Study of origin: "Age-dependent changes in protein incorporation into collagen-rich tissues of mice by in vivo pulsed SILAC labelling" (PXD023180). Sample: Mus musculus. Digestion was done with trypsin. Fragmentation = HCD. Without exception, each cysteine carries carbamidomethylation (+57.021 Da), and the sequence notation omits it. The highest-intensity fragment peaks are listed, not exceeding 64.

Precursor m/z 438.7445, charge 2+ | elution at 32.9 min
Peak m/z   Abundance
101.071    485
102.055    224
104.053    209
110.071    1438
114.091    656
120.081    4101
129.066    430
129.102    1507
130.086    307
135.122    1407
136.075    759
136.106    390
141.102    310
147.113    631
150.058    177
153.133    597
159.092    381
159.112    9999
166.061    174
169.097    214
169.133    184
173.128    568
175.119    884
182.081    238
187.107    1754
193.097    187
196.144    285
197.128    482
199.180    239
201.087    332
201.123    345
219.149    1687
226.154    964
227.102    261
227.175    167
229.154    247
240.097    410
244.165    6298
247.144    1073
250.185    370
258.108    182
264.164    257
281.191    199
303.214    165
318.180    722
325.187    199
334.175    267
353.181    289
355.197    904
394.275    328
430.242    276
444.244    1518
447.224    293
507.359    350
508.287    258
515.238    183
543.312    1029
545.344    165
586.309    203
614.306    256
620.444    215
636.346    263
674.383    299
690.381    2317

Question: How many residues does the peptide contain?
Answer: Peptide length = 8 residues.

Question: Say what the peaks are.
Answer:
- y1, 147.113
- y2, 244.165
- y4, 444.244
- y5, 543.312
- y6, 690.381
- b2, 187.107
- b3, 334.175
- y1-H2O, 129.102
- y1-NH3, 130.086
- y2-H2O, 226.154
- y3-H2O, 355.197
- b2-H2O, 169.097
- a2, 159.112
- internal AE, 201.087
- internal VF-CO, 219.149
- internal EP, 227.102
- internal VF, 247.144
- internal FVA, 318.180
- internal FVAE, 447.224
- E immonium, 102.055
- F immonium, 120.081

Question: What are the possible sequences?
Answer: SVFVAEPK (secure, 98%)

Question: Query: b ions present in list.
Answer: b2 and b3.